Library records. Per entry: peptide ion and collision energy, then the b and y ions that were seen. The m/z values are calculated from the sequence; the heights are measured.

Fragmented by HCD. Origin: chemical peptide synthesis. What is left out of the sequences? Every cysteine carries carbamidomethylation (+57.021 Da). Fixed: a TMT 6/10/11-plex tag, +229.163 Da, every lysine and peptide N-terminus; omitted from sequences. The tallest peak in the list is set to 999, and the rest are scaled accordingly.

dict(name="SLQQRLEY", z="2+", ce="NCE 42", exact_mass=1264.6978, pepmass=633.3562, mzs=[182.081, 311.124, 317.202, 421.756, 424.208, 430.286, 478.298, 542.819, 558.345, 580.309, 686.403, 708.367, 836.426, 949.510], intensities=[210, 20, 539, 539, 20, 889, 60, 200, 999, 100, 290, 60, 80, 130], annotation=["y1", "y2", "b1", "b5(2+)", "y3", "b2", "b6(2+)", "b7(2+)", "b3", "y4", "b4", "y5", "y6", "y7"])

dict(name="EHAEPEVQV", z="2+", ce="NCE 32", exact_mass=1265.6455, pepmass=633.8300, mzs=[118.086, 246.145, 345.213, 348.679, 359.213, 397.206, 461.727, 496.272, 511.261, 567.309, 571.309, 575.291, 696.351, 793.404, 922.447, 1021.515], intensities=[10, 190, 50, 180, 50, 200, 919, 140, 270, 200, 110, 120, 999, 20, 290, 230], annotation=["y1", "y2", "y3", "b4(2+)", "b1", "b5(2+)", "b6(2+)", "b2", "b7(2+)", "b3", "y5", "b8(2+)", "b4", "b5", "b6", "b7"])

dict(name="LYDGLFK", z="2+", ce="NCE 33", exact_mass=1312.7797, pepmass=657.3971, mzs=[343.254, 376.276, 506.318, 523.344, 621.345, 636.428, 678.366, 693.450, 791.450, 808.477, 938.518, 971.540], intensities=[539, 290, 190, 270, 999, 50, 90, 939, 160, 170, 90, 240], annotation=["b1", "y1", "b2", "y2", "b3", "y3", "b4", "y4", "b5", "y5", "b6", "y6"])

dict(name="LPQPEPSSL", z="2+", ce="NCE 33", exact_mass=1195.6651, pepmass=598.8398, mzs=[132.102, 219.134, 306.166, 343.254, 403.219, 440.307, 568.366, 629.314, 794.461, 978.546, 1065.578], intensities=[40, 190, 70, 330, 699, 30, 769, 60, 999, 50, 10], annotation=["y1", "y2", "y3", "b1", "y4", "b2", "b3", "y6", "b5", "b7", "b8"])

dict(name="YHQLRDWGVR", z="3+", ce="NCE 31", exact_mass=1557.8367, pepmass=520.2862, mzs=[175.119, 265.650, 274.187, 329.679, 331.209, 386.221, 393.234, 394.712, 451.254, 464.272, 515.283, 517.288, 521.785, 530.292, 583.812, 614.825, 632.315, 643.336, 658.351, 692.870, 1285.664], intensities=[689, 50, 10, 280, 70, 60, 100, 20, 30, 130, 330, 819, 999, 250, 130, 60, 200, 679, 70, 669, 30], annotation=["y1", "b2(2+)", "y2", "b3(2+)", "y3", "b4(2+)", "b1", "y6(2+)", "y7(2+)", "b5(2+)", "y8(2+)", "y4", "b6(2+)", "b2", "y9(2+)", "b7(2+)", "y5", "b8(2+)", "b3", "b9(2+)", "b8"])

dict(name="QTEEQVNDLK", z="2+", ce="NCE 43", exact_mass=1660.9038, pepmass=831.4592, mzs=[358.229, 376.276, 459.276, 489.360, 588.319, 604.387, 717.362, 718.430, 845.420, 944.489, 1058.532, 1074.599, 1173.558, 1203.642, 1286.643, 1304.690], intensities=[999, 739, 310, 939, 420, 120, 410, 130, 350, 70, 40, 20, 100, 20, 10, 20], annotation=["b1", "y1", "b2", "y2", "b3", "y3", "b4", "y4", "b5", "b6", "b7", "y7", "b8", "y8", "b9", "y9"])

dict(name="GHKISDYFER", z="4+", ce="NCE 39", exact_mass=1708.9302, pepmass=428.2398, mzs=[175.119, 212.629, 226.119, 261.174, 287.192, 298.869, 304.162, 327.880, 366.222, 391.258, 424.251, 447.800, 451.230, 491.316, 548.829, 614.293, 729.320, 816.352, 929.436], intensities=[280, 559, 30, 70, 120, 10, 140, 30, 50, 999, 110, 50, 230, 20, 220, 210, 70, 110, 10], annotation=["y1", "b2(2+)", "y3(2+)", "b3(3+)", "b1", "b4(3+)", "y2", "b5(3+)", "b6(3+)", "b3(2+)", "b2", "b4(2+)", "y3", "b5(2+)", "b6(2+)", "y4", "y5", "y6", "y7"])

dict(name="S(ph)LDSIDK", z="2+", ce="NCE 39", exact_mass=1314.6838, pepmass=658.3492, mzs=[376.276, 397.169, 460.269, 491.303, 604.387, 625.280, 691.419, 806.446, 919.530, 940.423], intensities=[999, 140, 10, 240, 80, 50, 310, 110, 60, 20], annotation=["y1", "b1", "y6(2+)", "y2", "y3", "b3", "y4", "y5", "y6", "b6"])

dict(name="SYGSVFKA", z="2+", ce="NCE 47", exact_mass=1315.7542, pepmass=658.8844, mzs=[317.202, 447.313, 480.266, 537.287, 594.381, 624.319, 723.387, 780.482, 837.503, 870.456, 1000.567], intensities=[949, 390, 280, 470, 340, 999, 300, 60, 70, 90, 40], annotation=["b1", "y2", "b2", "b3", "y3", "b4", "b5", "y5", "y6", "b6", "y7"])

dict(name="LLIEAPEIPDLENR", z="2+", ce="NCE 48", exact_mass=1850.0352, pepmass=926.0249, mzs=[175.119, 289.162, 343.254, 418.204, 456.338, 531.289, 569.422, 646.315, 698.465, 743.368, 769.502, 856.452, 995.597, 1082.548, 1153.585], intensities=[270, 370, 999, 30, 669, 410, 240, 20, 280, 80, 110, 50, 40, 20, 30], annotation=["y1", "y2", "b1", "y3", "b2", "y4", "b3", "y5", "b4", "y6", "b5", "y7", "b7", "y9", "y10"])

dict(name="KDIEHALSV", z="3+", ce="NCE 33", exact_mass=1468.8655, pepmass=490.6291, mzs=[118.086, 205.118, 318.202, 351.731, 408.273, 472.794, 541.324, 576.843, 633.385, 676.901, 702.455, 944.582], intensities=[40, 190, 20, 90, 30, 759, 999, 789, 120, 40, 10, 30], annotation=["y1", "y2", "y3", "b2(2+)", "b3(2+)", "b4(2+)", "b5(2+)", "b6(2+)", "b7(2+)", "b8(2+)", "b2", "b4"])

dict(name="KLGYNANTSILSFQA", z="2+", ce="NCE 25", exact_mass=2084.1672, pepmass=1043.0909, mzs=[218.114, 365.182, 452.214, 565.298, 587.428, 660.887, 678.382, 700.512, 704.403, 760.945, 765.414, 817.488, 861.004, 934.538, 998.567, 1219.720, 1320.768, 1407.800, 1520.884, 1633.968, 1721.000], intensities=[70, 70, 70, 90, 30, 70, 20, 30, 240, 559, 20, 999, 679, 190, 719, 30, 50, 40, 130, 60, 30], annotation=["y2", "y3", "y4", "y5", "b1", "b8(2+)", "y6", "b2", "b9(2+)", "b10(2+)", "y7", "b11(2+)", "b12(2+)", "b13(2+)", "b14(2+)", "b7", "b8", "b9", "b10", "b11", "b12"])

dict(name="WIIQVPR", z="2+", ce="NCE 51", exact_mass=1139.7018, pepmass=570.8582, mzs=[175.119, 272.172, 371.240, 416.250, 499.299, 529.334, 612.383, 642.418, 725.467, 770.476], intensities=[400, 549, 40, 999, 40, 969, 60, 290, 50, 60], annotation=["y1", "y2", "y3", "b1", "y4", "b2", "y5", "b3", "y6", "b4"])

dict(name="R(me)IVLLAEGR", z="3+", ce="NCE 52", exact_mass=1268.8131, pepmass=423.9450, mzs=[175.119, 200.647, 232.140, 257.189, 273.156, 306.723, 361.183, 363.265, 400.287, 419.807, 432.220, 455.326, 513.371, 545.304, 612.439, 658.388, 725.523, 757.457, 870.541], intensities=[709, 629, 999, 170, 20, 290, 160, 150, 160, 50, 380, 80, 80, 200, 140, 80, 90, 30, 20], annotation=["y1", "b1(2+)", "y2", "b2(2+)", "y5(2+)", "b3(2+)", "y3", "b4(2+)", "b1", "b5(2+)", "y4", "b6(2+)", "b2", "y5", "b3", "y6", "b4", "y7", "y8"])